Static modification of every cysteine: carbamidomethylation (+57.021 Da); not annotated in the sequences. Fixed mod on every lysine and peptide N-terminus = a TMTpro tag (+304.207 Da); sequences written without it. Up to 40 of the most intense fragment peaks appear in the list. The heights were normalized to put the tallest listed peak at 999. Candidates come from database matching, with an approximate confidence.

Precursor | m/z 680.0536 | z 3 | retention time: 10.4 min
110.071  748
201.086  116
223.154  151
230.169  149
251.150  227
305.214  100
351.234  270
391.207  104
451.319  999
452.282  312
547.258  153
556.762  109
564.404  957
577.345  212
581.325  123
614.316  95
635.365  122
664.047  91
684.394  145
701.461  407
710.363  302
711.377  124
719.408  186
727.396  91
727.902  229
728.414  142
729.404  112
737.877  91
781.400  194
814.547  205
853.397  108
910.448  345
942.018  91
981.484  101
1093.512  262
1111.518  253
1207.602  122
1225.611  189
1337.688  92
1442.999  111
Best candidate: FEEAENSLLHLK
Estimated probability: 99%
Chemical formula: C80[13C]14H150N18[15N]4O27; Calculated monoisotopic mass: 2037.1392 Da; Precursor error: -0.1 ppm; Intensity explained: 69%; Bond coverage: 10 of 11; Protein match: Serum paraoxonase/arylesterase 2 (PON2, Q15165); Position in protein: 145-156; Taxon: Homo sapiens; Observed mass: 2037.139 Da
Annotation: y1 451.319, y2 564.404, immonium H 110.071, y3 701.461, b5 910.448, b1 452.282, b3 710.363, y3^2+ 351.234, b7-H2O 1093.512, b7 1111.518, int LH 251.150, y4 814.547, b4 781.400, int LH-CO 223.154, b2 581.325, int EA 201.086, cleaved tag 305.214, b9 1337.688, b10^2+ 737.877

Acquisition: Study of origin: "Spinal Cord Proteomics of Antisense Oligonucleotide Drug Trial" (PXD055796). The analysed material came from Homo sapiens. Recorded for this sample: run type: fraction series; material: spinal cord tissue; extract: high-pH reversed-phase peptide fraction; fraction: 86. Protein cleavage by trypsin. Peptides were fragmented with HCD and the spectra were recorded on Orbitrap Astral.